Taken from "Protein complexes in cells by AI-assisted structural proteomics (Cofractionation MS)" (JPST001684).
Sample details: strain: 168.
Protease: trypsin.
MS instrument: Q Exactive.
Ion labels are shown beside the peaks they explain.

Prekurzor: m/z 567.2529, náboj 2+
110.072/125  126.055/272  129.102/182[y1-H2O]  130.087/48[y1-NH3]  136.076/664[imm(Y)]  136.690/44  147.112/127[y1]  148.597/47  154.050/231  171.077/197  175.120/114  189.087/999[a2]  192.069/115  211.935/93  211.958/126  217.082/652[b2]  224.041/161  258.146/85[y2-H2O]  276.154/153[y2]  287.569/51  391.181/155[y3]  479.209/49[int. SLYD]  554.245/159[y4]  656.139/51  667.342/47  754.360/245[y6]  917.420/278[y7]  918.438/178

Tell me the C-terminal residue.
Lysine, written K.

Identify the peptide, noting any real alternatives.
1. SEYSLYDEK 0.99

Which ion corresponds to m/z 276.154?
That's y2 at m/z 276.154, in other words the last 2 residues (EK), charge 1+.

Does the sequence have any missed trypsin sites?
It has none.

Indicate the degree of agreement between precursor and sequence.
The calculated value is m/z 567.2535, and the resulting error is -1.0 ppm.

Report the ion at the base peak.
The signal at m/z 189.087 corresponds to a2, namely the first 2 residues (SE), charge 1+, minus CO.